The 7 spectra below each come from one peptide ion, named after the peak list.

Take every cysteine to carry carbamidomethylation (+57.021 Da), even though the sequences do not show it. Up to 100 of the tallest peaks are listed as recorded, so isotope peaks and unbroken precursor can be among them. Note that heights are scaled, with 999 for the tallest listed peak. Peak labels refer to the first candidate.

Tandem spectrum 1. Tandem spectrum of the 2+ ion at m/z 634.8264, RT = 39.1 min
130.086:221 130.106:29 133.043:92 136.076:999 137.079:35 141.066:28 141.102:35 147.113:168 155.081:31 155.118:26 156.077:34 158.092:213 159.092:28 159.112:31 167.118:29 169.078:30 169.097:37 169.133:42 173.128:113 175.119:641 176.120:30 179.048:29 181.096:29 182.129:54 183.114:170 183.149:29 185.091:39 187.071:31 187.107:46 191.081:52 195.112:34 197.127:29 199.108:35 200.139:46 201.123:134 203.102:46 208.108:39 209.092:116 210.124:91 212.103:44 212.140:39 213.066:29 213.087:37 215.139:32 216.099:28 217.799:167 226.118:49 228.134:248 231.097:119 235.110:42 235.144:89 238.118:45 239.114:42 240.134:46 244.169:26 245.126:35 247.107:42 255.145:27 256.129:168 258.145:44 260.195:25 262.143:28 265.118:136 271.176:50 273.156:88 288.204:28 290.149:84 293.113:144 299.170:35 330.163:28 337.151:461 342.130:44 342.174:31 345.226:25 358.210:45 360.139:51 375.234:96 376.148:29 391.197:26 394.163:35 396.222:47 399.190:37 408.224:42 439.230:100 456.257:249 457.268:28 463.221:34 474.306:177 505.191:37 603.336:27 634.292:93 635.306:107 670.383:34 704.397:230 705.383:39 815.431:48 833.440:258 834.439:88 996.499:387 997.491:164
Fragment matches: 175.119 -> y1, 288.204 -> y2, 375.234 -> y3, 474.306 -> y4, 704.397 -> y6, 833.440 -> y7, 996.499 -> y8, 273.156 -> b2, 158.092 -> y1-NH3, 271.176 -> y2-NH3, 358.210 -> y3-NH3, 815.431 -> y7-H2O, 255.145 -> b2-H2O, 256.129 -> b2-NH3, 408.224 -> a3, 159.112 -> int. VS-CO, 169.097 -> int. VS-H2O, 173.128 -> int. SL-CO, 183.114 -> int. SL-H2O, 187.107 -> int. VS, 201.123 -> int. SL, 203.102 -> int. ET-CO, 213.087 -> int. ET-H2O, 231.097 -> int. ET, 265.118 -> int. YE-CO, 293.113 -> int. YE, 342.130 -> int. ETE-H2O, 360.139 -> int. ETE, 376.148 -> int. YET-H2O, 394.163 -> int. YET, 136.076 -> Y immonium, 137.079 -> Y immonium isotope, 176.120 -> y1 isotope, 834.439 -> y7 isotope
Best match: (carb)-TKYETEVSLR, 99%

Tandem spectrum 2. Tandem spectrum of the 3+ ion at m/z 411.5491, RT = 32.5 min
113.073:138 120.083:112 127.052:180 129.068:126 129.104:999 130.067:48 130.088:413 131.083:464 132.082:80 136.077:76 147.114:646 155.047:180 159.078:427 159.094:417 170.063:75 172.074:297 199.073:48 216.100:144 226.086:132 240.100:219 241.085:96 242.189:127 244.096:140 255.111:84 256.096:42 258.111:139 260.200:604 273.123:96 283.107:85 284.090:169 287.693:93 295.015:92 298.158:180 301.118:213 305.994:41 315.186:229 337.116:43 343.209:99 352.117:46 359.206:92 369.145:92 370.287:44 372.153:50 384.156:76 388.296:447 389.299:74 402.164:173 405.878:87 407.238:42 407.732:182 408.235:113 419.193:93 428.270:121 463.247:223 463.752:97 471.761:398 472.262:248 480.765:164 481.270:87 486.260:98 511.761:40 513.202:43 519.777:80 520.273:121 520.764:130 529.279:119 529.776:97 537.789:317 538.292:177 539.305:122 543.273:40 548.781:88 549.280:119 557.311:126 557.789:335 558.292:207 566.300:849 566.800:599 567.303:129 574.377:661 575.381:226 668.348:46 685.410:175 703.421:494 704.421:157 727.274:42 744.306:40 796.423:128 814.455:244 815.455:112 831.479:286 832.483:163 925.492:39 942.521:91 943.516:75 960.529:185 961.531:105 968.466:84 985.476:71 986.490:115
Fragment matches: 147.114 -> y1, 260.200 -> y2, 388.296 -> y3, 574.377 -> y4, 287.693 -> y4^2, 703.421 -> y5, 831.479 -> y6, 960.529 -> y7, 480.765 -> y7^2, 537.789 -> y8^2, 566.300 -> y9^2, 159.078 -> b2, 273.123 -> b3, 402.164 -> b4, 129.104 -> y1-H2O, 130.088 -> y1-NH3, 242.189 -> y2-H2O, 370.287 -> y3-H2O, 685.410 -> y5-H2O, 343.209 -> y5-H2O^2, 814.455 -> y6-NH3, 407.238 -> y6-H2O^2, 407.732 -> y6-NH3^2, 942.521 -> y7-H2O, 471.761 -> y7-H2O^2, 529.279 -> y8-NH3^2, 557.789 -> y9-NH3^2, 255.111 -> b3-H2O, 256.096 -> b3-NH3, 384.156 -> b4-H2O, 513.202 -> b5-NH3, 131.083 -> a2, 405.878 -> precursor-NH3^3, 172.074 -> int. GN, 216.100 -> int. NE-CO, 226.086 -> int. NE-H2O, 240.100 -> int. EQ-H2O, 244.096 -> int. NE, 258.111 -> int. EQ, 283.107 -> int. GNE-H2O, 301.118 -> int. GNE, 315.186 -> int. WK, 372.153 -> int. NEQ, 428.270 -> int. WKI, 557.311 -> int. EWKI, 159.094 -> W immonium, 389.299 -> y3 isotope, 408.235 -> y6-NH3^2 isotope, 472.262 -> y7-H2O^2 isotope, 481.270 -> y7^2 isotope, 529.776 -> y8-NH3^2 isotope, 538.292 -> y8^2 isotope, 558.292 -> y9-NH3^2 isotope, 566.800 -> y9^2 isotope, 567.303 -> y9^2 2nd isotope, 575.381 -> y4 isotope, 704.421 -> y5 isotope, 815.455 -> y6-NH3 isotope, 832.483 -> y6 isotope, 943.516 -> y7-H2O isotope, 961.531 -> y7 isotope
Best match: TGNEQEWKIK, 99%

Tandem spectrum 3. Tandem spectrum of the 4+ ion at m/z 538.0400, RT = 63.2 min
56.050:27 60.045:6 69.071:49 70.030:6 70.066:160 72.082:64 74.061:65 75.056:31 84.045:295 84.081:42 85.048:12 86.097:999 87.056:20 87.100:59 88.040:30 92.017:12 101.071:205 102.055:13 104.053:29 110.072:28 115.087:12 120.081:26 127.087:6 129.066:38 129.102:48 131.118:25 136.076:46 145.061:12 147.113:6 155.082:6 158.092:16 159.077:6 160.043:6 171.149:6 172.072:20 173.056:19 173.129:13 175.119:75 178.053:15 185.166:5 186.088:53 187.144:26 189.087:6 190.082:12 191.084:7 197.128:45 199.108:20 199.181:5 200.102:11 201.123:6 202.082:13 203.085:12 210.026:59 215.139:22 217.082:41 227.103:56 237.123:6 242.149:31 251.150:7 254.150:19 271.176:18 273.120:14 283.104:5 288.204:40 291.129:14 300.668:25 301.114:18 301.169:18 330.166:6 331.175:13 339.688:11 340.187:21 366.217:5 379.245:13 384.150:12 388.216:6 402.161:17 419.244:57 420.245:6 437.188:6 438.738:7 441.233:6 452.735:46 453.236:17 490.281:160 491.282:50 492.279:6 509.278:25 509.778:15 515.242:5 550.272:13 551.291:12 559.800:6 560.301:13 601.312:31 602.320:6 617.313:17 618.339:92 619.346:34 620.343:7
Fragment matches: 175.119 -> y1, 288.204 -> y2, 419.244 -> y3, 490.281 -> y4, 618.339 -> y5, 366.217 -> y6^2, 379.245 -> b3, 127.087 -> b3^3, 339.688 -> b6^2, 388.216 -> b7^2, 452.735 -> b8^2, 509.278 -> b9^2, 559.800 -> b10^2, 617.313 -> b11^2, 158.092 -> y1-NH3, 271.176 -> y2-NH3, 601.312 -> y5-NH3, 331.175 -> b6-NH3^2, 551.291 -> b10-NH3^2, 145.061 -> int. DG-CO, 173.056 -> int. DG, 186.088 -> int. NA, 187.144 -> int. LT-CO, 189.087 -> int. TD-CO, 197.128 -> int. LT-H2O, 199.108 -> int. PE-CO, 200.102 -> int. QA, 203.085 -> int. AM, 215.139 -> int. LT, 217.082 -> int. TD, 227.103 -> int. PE, 242.149 -> int. QI, 251.150 -> int. IH, 301.114 -> int. DGQ, 330.166 -> int. LTD, 340.187 -> int. PEL, 402.161 -> int. TDGQ, 437.188 -> int. HNAN, 441.233 -> int. PELT, 70.066 -> P immonium, 74.061 -> T immonium, 84.045 -> E-H2O immonium, 84.081 -> K-NH3 immonium, 86.097 -> L/I immonium, 87.056 -> N immonium, 88.040 -> D immonium, 101.071 -> Q immonium, 102.055 -> E immonium, 104.053 -> M immonium, 110.072 -> H immonium, 85.048 -> E-H2O immonium isotope, 87.100 -> L/I immonium isotope, 420.245 -> y3 isotope, 453.236 -> b8^2 isotope, 491.282 -> y4 isotope, 509.778 -> b9^2 isotope, 602.320 -> y5-NH3 isotope, 619.346 -> y5 isotope
Best match: KIHNANPELTDGQIQAMLR, 90%

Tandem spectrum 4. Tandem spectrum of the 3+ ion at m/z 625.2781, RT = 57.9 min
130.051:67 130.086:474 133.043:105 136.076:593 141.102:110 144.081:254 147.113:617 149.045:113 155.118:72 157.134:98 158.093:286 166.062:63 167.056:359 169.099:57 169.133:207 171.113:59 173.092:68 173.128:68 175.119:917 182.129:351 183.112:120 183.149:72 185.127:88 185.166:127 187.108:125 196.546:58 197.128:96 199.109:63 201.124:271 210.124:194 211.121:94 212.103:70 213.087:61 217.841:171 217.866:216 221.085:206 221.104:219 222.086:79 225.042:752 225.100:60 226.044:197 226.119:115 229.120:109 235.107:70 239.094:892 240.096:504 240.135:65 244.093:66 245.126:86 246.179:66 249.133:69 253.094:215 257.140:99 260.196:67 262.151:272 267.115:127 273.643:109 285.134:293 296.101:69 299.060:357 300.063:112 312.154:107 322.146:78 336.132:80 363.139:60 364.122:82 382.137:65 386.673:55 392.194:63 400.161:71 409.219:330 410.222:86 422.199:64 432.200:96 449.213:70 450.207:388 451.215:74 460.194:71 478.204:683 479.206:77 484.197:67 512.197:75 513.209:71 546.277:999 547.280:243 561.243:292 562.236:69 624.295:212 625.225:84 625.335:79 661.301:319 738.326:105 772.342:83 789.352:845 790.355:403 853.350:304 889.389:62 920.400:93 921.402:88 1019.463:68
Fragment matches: 175.119 -> y1, 262.151 -> y2, 409.219 -> y3, 546.277 -> y4, 273.643 -> y4^2, 661.301 -> y5, 789.352 -> y6, 920.400 -> y7, 1019.463 -> y8, 158.093 -> y1-NH3, 245.126 -> y2-NH3, 392.194 -> y3-NH3, 322.146 -> y5-H2O^2, 772.342 -> y6-NH3, 386.673 -> y6-NH3^2, 478.204 -> b4-H2O, 400.161 -> int. DHF, 410.222 -> y3 isotope, 479.206 -> b4-H2O isotope, 547.280 -> y4 isotope, 790.355 -> y6 isotope, 921.402 -> y7 isotope
Best match: Q(deam)QTHMLDVMQDHFSR, 90%

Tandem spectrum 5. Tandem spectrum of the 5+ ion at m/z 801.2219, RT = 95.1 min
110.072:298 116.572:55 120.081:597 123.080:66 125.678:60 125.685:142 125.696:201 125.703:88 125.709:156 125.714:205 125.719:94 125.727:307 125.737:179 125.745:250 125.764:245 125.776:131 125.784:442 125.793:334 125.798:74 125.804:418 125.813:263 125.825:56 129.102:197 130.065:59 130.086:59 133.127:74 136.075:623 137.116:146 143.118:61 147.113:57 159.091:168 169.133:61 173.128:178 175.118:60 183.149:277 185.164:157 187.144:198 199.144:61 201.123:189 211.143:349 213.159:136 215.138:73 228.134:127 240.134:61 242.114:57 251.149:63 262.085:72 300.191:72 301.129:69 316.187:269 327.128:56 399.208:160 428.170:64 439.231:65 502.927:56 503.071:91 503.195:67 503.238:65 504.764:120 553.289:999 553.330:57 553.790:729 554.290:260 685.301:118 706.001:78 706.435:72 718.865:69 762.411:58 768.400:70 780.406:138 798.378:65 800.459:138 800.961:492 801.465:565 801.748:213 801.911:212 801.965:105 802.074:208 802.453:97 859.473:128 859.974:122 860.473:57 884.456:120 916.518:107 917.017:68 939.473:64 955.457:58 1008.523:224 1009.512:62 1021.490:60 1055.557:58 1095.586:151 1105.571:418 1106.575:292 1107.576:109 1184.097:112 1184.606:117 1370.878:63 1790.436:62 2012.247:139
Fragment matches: 175.118 -> y1, 399.208 -> y3, 685.301 -> y6, 798.378 -> y7, 1008.523 -> y9, 504.764 -> y9^2, 1105.571 -> y10, 553.289 -> y10^2, 718.865 -> y13^2, 768.400 -> y14^2, 301.129 -> b2, 859.473 -> b14^2, 1184.097 -> b20^2, 300.191 -> int. VLS, 110.072 -> H immonium, 136.075 -> Y immonium, 553.790 -> y10^2 isotope, 554.290 -> y10^2 2nd isotope, 859.974 -> b14^2 isotope, 860.473 -> b14^2 2nd isotope, 1106.575 -> y10 isotope, 1107.576 -> y10 2nd isotope, 1184.606 -> b20^2 isotope
Best match: HYLHIIENKPLYPVIYDSNGVVLSMPPIINGDHSR picked at isotope +1, 90%

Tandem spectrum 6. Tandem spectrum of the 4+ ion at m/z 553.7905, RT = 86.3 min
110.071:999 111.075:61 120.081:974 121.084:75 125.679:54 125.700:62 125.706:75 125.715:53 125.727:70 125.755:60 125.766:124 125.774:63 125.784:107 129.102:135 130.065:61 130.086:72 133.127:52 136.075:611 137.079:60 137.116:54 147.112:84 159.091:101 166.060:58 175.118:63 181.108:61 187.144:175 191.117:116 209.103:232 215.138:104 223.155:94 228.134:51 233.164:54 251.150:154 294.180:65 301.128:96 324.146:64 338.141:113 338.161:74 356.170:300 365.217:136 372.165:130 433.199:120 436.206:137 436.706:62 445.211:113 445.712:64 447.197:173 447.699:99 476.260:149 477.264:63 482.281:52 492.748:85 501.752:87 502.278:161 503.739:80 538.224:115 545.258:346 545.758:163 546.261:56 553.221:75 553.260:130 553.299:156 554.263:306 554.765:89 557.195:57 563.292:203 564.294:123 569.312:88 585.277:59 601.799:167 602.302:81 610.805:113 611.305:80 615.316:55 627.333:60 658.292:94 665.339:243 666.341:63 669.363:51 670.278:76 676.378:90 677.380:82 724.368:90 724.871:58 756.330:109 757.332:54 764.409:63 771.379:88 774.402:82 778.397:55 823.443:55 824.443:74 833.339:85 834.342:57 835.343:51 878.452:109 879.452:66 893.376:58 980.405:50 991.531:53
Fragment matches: 147.112 -> y1, 294.180 -> y2, 365.217 -> y3, 502.278 -> y4, 665.339 -> y5, 764.409 -> y6, 878.452 -> y7, 991.531 -> y8, 356.170 -> b3, 756.330 -> b7, 447.197 -> b8^2, 503.739 -> b9^2, 610.805 -> b11^2, 724.368 -> b13^2, 129.102 -> y1-H2O, 130.086 -> y1-NH3, 338.161 -> b3-H2O, 545.258 -> b10-H2O^2, 601.799 -> b11-H2O^2, 191.117 -> a2, 181.108 -> int. AH-CO, 187.144 -> int. LT-CO, 209.103 -> int. AH, 215.138 -> int. LT, 223.155 -> int. HI-CO, 228.134 -> int. LN, 251.150 -> int. HI, 301.128 -> int. YH, 372.165 -> int. YHA, 110.071 -> H immonium, 120.081 -> F immonium, 136.075 -> Y immonium, 111.075 -> H immonium isotope, 121.084 -> F immonium isotope, 137.079 -> Y immonium isotope, 447.699 -> b8^2 isotope, 545.758 -> b10-H2O^2 isotope, 546.261 -> b10-H2O^2 2nd isotope, 602.302 -> b11-H2O^2 isotope, 611.305 -> b11^2 isotope, 666.341 -> y5 isotope, 724.871 -> b13^2 isotope, 757.332 -> b7 isotope, 879.452 -> y7 isotope
Best match: FAHIDGDHLTLLNVYHAFK picked at isotope +1, 90%

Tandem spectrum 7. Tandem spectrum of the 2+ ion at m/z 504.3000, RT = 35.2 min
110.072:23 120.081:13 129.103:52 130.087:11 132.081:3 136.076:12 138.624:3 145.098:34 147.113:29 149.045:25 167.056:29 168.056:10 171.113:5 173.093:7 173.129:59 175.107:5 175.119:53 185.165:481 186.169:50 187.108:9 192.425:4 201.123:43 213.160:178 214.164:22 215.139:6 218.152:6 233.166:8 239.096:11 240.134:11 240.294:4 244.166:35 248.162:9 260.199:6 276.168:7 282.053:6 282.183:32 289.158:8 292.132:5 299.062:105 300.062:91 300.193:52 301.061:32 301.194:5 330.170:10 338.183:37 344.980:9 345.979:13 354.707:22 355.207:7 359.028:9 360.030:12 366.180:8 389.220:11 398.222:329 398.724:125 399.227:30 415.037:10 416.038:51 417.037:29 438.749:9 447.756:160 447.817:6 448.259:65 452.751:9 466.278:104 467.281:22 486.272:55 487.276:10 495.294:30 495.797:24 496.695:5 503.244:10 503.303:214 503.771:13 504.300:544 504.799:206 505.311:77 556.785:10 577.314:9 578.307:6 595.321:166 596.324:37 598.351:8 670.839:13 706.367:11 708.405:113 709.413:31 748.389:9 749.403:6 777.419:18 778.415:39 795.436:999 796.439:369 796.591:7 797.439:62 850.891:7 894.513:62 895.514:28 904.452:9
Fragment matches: 175.119 -> y1, 338.183 -> y2, 466.278 -> y3, 595.321 -> y4, 708.405 -> y5, 354.707 -> y5^2, 795.436 -> y6, 398.222 -> y6^2, 894.513 -> y7, 447.756 -> y7^2, 213.160 -> b2, 300.193 -> b3, 577.314 -> y4-H2O, 289.158 -> y4-H2O^2, 778.415 -> y6-NH3, 389.220 -> y6-H2O^2, 438.749 -> y7-H2O^2, 282.183 -> b3-H2O, 185.165 -> a2, 495.294 -> precursor-H2O^2, 504.300 -> precursor^2, 173.129 -> int. SL-CO, 187.108 -> int. VS, 201.123 -> int. SL, 136.076 -> Y immonium, 186.169 -> a2 isotope, 214.164 -> b2 isotope, 301.194 -> b3 isotope, 355.207 -> y5^2 isotope, 398.724 -> y6^2 isotope, 399.227 -> y6^2 2nd isotope, 448.259 -> y7^2 isotope, 467.281 -> y3 isotope, 495.797 -> precursor-H2O^2 isotope, 504.799 -> precursor^2 isotope, 596.324 -> y4 isotope, 709.413 -> y5 isotope, 796.439 -> y6 isotope, 797.439 -> y6 2nd isotope, 895.514 -> y7 isotope
Best match: LVSLEKYR, 99%

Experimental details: Organism: Homo sapiens. Peptides were generated by digestion with trypsin. The experiment used HCD for fragmentation.